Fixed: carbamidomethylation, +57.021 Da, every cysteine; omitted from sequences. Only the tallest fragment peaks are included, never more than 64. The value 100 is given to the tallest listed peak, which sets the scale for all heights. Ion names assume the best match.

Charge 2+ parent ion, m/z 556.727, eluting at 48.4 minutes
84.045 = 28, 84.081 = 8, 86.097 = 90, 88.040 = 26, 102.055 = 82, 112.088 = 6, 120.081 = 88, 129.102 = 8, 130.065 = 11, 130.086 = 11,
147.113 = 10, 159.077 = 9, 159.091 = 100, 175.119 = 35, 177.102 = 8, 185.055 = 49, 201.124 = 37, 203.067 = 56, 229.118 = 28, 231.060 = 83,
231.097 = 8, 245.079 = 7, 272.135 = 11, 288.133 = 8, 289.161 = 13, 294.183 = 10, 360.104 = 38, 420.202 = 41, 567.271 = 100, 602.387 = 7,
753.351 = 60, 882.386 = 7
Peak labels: y1 +R 175.119 | y2 +N 289.161 | y3 +M 420.202 | y4 +F 567.271 | y5 +W 753.351 | y6 +E 882.386 | b2 +DD 231.060 | b3 +E 360.104 | y2-NH3 272.135 | a1 88.040 | a2 203.067 | DE internal 245.079 | immonium E-H2O 84.045 | immonium E 102.055 | immonium R-NH3 112.088 | immonium F 120.081 | immonium W 159.091
Sequences that fit: {"DDEWFMNR": "99%"}
Modifications: none
Calculated mass: 1111.4393 Da
Explained intensity: 72%
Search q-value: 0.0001
From protein: Pyridoxal phosphate phosphatase YigL (yigL, Q8X8L6)
Residues: 108-115
Organism: Escherichia coli
Neutral mass: 1111.439 Da

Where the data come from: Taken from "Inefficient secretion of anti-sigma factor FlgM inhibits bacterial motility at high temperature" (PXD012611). Biological source: Escherichia coli. Recorded for this sample: run type: fraction series; material: cells; pool: peptides of all growth temperatures (37°C and 42°C); extract: high pH reversed-phase peptide fraction. Peptides were produced with trypsin as the protease. Tandem mass spectra were obtained on Q Exactive.